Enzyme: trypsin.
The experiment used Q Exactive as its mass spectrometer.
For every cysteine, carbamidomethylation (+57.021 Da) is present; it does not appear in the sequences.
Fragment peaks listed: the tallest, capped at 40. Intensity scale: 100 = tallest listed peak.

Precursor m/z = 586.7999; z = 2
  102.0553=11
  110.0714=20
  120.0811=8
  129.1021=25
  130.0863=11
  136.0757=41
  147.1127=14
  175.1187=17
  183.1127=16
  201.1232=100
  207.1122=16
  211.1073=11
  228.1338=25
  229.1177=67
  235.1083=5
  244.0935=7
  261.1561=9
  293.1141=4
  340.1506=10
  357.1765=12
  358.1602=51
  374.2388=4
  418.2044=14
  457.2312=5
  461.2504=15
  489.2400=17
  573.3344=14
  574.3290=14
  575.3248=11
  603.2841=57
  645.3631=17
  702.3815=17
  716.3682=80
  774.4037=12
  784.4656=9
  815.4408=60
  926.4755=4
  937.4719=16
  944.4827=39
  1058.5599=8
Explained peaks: 175.1187 y1 | 418.2044 y4 | 489.2400 y5 | 603.2841 y6 | 716.3682 y7 | 815.4408 y8 | 944.4827 y9 | 229.1177 b2 | 358.1602 b3 | 457.2312 b4 | 926.4755 y9-H2O | 211.1073 b2-H2O | 340.1506 b3-H2O | 201.1232 a2 | 228.1338 IN internal | 244.0935 GGE internal | 102.0553 immonium E
Peptide: DLEVINAGGER, near certain, 99%
Elemental formula: C48H81N15O19
Error: +1.6 ppm
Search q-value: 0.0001
Measured neutral mass: 1171.585 Da
Order not shown by the fragments: D1-L2, G8-E10